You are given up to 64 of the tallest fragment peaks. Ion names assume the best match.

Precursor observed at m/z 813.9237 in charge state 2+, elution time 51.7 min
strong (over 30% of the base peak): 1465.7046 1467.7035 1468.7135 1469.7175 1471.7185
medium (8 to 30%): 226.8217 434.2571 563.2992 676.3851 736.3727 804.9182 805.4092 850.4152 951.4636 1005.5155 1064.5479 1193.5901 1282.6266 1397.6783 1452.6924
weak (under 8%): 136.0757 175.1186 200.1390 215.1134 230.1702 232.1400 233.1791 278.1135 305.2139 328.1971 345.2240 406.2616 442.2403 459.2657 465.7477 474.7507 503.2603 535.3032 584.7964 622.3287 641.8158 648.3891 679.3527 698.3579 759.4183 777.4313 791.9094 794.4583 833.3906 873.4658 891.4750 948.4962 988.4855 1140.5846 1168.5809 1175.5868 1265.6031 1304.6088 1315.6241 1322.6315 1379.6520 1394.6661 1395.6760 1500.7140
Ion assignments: 175.1186: y1 +R | 232.1400: y2 +G | 345.2240: y3 +I | 459.2657: y4 +N | 622.3287: y5 +Y | 679.3527: y6 +G | 736.3727: y7 +G | 850.4152: y8 +N | 951.4636: y9 +T | 1064.5479: y10 +L | 1193.5901: y11 +E | 434.2571: b1 +[+304.2071]-E | 563.2992: b2 +E | 676.3851: b3 +L | 777.4313: b4 +T | 891.4750: b5 +N | 948.4962: b6 +G | 1005.5155: b7 +G | 1168.5809: b8 +Y | 1282.6266: b9 +N | 215.1134: y2-NH3 | 328.1971: y3-NH3 | 442.2403: y4-NH3 | 833.3906: y8-NH3 | 1175.5868: y11-H2O | 759.4183: b4-H2O | 873.4658: b5-H2O | 988.4855: b7-NH3 | 1265.6031: b9-NH3 | 406.2616: a1 | 535.3032: a2 | 648.3891: a3 | 1140.5846: a8 | 804.9182: parent-H2O^2 | 805.4092: parent-NH3^2 | 278.1135: GGY internal | 136.0757: Y immonium | 305.2139: tag ion
Putative peptide: [+304.2071]-EELTNGGYNIGR
Match probability: 0.99
Modifications: a TMTpro tag on the N-terminus
Chemical formula: C63[13C]7H112N18[15N]2O24
Explained intensity: 35%
Precursor neutral mass: 1625.833 Da
Order not fixed by the main ion series: none

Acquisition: Protease used: trypsin. The measurements were made on Orbitrap Fusion Lumos.